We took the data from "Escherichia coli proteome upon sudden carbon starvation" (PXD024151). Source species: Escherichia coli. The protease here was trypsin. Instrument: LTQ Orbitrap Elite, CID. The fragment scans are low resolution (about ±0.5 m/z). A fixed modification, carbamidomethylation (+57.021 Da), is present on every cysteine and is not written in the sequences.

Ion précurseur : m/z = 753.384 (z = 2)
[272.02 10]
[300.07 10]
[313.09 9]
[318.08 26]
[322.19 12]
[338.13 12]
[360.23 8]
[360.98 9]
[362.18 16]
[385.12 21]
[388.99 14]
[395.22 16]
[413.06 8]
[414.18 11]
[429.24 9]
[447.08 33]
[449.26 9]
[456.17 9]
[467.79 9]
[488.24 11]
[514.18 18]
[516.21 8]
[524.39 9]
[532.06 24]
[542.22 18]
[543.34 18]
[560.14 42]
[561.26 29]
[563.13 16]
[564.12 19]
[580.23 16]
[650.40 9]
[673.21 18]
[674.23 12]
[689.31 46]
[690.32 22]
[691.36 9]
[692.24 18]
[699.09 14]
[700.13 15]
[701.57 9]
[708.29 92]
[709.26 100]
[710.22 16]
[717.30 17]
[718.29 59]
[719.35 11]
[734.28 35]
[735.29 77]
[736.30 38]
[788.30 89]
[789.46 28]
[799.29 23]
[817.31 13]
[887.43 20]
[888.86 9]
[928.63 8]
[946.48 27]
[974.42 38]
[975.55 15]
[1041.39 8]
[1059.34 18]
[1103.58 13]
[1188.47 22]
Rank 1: GMTLESVVELENGK
Assignment confidence: almost certain, 99%
Calculated monoisotopic mass: 1504.7443 Da; Share of listed intensity explained: 45%; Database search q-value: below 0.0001; From protein: Spermidine/putrescine import ATP-binding protein PotA (potA, P69876); Residues: 324-337; Taxon: Escherichia coli; Observed mass: 1504.753 Da
Peak labels:
  272.02 b3-H2O
  300.07 y3-H2O
  318.08 y3
  385.12 b4-H2O
  447.08 y4
  514.18 b5-H2O
  532.06 b5
  542.22 y5-H2O
  560.14 y5
  689.31 y6
  690.32 y6 isotope
  718.29 b7
  719.35 b7 isotope
  788.30 y7
  789.46 y7 isotope
  799.29 b8-H2O
  817.31 b8
  887.43 y8
  946.48 b9
  974.42 y9
  975.55 y9 isotope
  1041.39 b10-H2O
  1103.58 y10
  1188.47 b11